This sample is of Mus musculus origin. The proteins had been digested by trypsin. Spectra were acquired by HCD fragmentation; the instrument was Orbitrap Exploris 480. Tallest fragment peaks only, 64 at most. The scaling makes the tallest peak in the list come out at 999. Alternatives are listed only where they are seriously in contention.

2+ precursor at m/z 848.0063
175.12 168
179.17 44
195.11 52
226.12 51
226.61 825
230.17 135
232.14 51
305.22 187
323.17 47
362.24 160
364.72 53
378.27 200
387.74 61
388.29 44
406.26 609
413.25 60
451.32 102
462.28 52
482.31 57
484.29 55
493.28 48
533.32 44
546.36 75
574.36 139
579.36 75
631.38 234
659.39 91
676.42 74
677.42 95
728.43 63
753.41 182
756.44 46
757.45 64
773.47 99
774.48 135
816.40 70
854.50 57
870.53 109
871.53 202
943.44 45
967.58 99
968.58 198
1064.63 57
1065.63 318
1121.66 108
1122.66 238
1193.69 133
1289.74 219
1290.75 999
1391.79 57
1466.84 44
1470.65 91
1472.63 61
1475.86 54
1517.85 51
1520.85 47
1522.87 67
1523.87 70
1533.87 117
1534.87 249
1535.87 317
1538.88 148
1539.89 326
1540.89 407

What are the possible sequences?
[TMTpro]-TPAGPPPPPPPPLR 99%

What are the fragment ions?
* 406.26 = b1+
* 631.38 = b4+
* 1289.74 = y13+
* 378.27 = a1+
* 305.22 = whole tag
* 175.12 = y1+
* 574.36 = b3+
* 870.53 = y8+
* 1121.66 = y11+
* 773.47 = y7+
* 967.58 = y9+
* 659.39 = y6-NH3+
* 546.36 = a3+
* 579.36 = y5+
* 676.42 = y6+
* 728.43 = b5+
* 1064.63 = y10+
* 482.31 = y4+
* 484.29 = y9++
* 226.12 = int PAG
* 323.17 = int PAGP
* 756.44 = y7-NH3+

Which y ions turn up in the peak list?
y1, y4, y5, y6, y7, y8, y9, y10, y11 and y13.

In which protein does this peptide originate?
WAS/WASL-interacting protein family member 2 (Wipf2, Q6PEV3), residues 366 to 379.

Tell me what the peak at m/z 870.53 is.
The peak at m/z 870.53 belongs to y8+, i.e. the last 8 residues (PPPPPPLR), charge 1+.

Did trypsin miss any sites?
None were missed.